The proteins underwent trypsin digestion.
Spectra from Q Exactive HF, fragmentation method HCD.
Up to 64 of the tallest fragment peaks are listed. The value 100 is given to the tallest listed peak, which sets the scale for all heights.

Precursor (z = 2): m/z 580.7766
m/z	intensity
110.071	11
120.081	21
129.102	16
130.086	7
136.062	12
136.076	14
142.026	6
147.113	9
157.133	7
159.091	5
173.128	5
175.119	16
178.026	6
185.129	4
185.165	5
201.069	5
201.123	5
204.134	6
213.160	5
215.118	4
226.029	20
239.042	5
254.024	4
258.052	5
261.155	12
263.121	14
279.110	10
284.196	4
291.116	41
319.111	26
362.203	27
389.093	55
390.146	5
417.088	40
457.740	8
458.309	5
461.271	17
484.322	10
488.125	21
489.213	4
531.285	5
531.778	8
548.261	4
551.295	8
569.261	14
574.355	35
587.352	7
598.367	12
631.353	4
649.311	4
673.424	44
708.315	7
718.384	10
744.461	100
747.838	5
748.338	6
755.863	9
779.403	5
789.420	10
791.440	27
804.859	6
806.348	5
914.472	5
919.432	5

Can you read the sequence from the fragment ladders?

The precursor at m/z 580.7766 with charge 2+ has a neutral mass of 1159.539 Da.

The y series is read from the C-terminus and starts from water plus a proton (19.018):
y1 147.113: +128.095 = K
y2 204.134: +57.021 = G
y3 261.155: +57.021 = G
y4 362.203: +101.048 = T
y5 461.271: +99.068 = V
y6 574.355: +113.084 = L/I
y7 673.424: +99.069 = V
y8 744.461: +71.037 = A
Gap between the last y ion and the whole peptide (MH+): 416.08 = a gap of unknown composition

Beginning at a proton (1.007), read the b ions from the N-terminus:
b 417.088: +416.081 = a gap of unknown composition
b 488.125: +71.037 = A

Combined: <gap 416.081>AVLVTGGK. These steps give only the mass of each gap. Any L could be I.

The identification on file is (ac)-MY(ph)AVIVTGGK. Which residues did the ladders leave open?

The gap of 416.081 is (ac)-MY(ph), calculated 416.081.
The whole peptide comes to 1159.535 Da, against 1159.539 measured.

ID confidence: secure
Ions assigned: y(1)-H2O (129.102), y(1)-NH3 (130.086), imm. Y (136.076), y(1) (147.113), VT-CO internal (173.128), VI-CO internal (185.165), VT internal (201.123), y(2) (204.134), VI internal (213.160), y(3) (261.155), AVI internal (284.196), y(4) (362.203), a(2) (389.093), b(2) (417.088), y(5) (461.271), b(3) (488.125), y(6) (574.355), y(7) (673.424), y(8) (744.461)